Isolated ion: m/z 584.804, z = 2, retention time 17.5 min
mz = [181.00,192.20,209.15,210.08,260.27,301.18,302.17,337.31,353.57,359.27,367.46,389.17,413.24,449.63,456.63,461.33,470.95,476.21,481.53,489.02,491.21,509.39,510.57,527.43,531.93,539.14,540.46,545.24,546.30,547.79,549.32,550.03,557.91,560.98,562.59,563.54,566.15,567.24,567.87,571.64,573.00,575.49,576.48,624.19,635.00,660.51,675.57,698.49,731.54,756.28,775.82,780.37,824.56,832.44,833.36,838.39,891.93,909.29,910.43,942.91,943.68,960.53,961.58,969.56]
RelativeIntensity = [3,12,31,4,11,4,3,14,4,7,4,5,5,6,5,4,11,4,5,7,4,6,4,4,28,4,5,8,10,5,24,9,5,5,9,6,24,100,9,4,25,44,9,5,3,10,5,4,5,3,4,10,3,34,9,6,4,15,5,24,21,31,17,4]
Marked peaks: 260.27 is y2 | 389.17 is y3 | 660.51 is y6 | 731.54 is y7 | 832.44 is y8 | 960.53 is y9 | 549.32 is y10²⁺ | 209.15 is b2 | 337.31 is b3 | 509.39 is b5 | 780.37 is b8 | 527.43 is y5-H2O | 491.21 is b5-H2O | 575.49 is precursor-H2O²⁺ | 833.36 is y8 isotope | 961.58 is y9 isotope
Interpretation: AHQTADGVELK
P(correct): 0.99
Modified residues: none; Calculated monoisotopic mass: 1167.5884 Da; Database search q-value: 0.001; Precursor neutral mass: 1167.593 Da; Residues whose order the peaks leave open: D6-V8, L10-K11

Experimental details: The analysed material came from Trypanosoma brucei. The digesting enzyme was trypsin. The mass spectrometer used was LTQ Orbitrap, with CID as the fragmentation method. MS2 resolution: low (0.5 m/z tolerance).